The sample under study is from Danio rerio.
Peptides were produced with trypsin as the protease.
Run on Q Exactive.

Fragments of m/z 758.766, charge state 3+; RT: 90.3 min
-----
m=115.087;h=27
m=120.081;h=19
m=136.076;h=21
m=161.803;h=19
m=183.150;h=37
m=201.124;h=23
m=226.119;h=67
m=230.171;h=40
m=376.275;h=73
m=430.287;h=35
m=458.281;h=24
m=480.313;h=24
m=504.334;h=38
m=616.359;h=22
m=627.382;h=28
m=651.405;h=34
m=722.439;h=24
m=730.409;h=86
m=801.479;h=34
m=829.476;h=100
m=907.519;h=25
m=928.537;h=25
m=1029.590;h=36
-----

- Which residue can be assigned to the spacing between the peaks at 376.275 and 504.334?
  Measured gap 128.059 versus residue mass 128.059: a match to glutamine (Q).

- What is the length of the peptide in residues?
  Number of residues: 17.

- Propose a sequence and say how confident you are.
  (+229.16)-SLWGGVVTPQIGQAFQK(+229.16) (secure)

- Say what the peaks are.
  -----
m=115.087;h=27 unknown
m=120.081;h=19 imm(F)
m=136.076;h=21 unknown
m=161.803;h=19 unknown
m=183.150;h=37 unknown
m=201.124;h=23 int(VT)
m=226.119;h=67 int(PQ)
m=230.171;h=40 cleaved tag
m=376.275;h=73 y1
m=430.287;h=35 b2
m=458.281;h=24 unknown
m=480.313;h=24 unknown
m=504.334;h=38 y2
m=616.359;h=22 b3
m=627.382;h=28 unknown
m=651.405;h=34 y3
m=722.439;h=24 y4
m=730.409;h=86 b5
m=801.479;h=34 a6
m=829.476;h=100 b6
m=907.519;h=25 y6
m=928.537;h=25 b7
m=1029.590;h=36 b8
-----